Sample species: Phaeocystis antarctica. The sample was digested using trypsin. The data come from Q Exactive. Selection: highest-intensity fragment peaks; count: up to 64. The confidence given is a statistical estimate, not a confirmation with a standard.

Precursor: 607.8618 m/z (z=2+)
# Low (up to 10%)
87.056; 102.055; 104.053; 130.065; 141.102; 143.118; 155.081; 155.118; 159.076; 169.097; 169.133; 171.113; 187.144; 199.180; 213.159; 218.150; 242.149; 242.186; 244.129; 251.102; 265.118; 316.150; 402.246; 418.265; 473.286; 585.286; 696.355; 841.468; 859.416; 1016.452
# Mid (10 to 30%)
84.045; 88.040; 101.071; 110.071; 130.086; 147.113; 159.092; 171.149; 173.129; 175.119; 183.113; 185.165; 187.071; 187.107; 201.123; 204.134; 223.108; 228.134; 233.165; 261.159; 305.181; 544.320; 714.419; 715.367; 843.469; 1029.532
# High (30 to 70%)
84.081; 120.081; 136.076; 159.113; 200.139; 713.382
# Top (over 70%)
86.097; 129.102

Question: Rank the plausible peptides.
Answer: LFIKPPDTVGK (near certain)

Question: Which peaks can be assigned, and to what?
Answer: 84.081 [K-NH3 immonium], 86.097 [L/I immonium], 88.040 [D immonium], 120.081 [F immonium], 129.102 [y1-H2O], 130.086 [y1-NH3], 147.113 [y1], 187.107 [y2-NH3], 204.134 [y2], 233.165 [a2], 261.159 [b2], 316.150 [DTV internal], 696.355 [y7-NH3], 713.382 [y7]

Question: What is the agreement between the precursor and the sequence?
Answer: The calculated m/z is 607.8608, so the error is +1.6 ppm.

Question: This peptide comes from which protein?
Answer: Uncharacterized protein (PANT1444_LOCUS7594, A0A7S0EHN4), residues 667 to 677 (other genes whose proteins hold it: 1).

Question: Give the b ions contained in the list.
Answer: b2.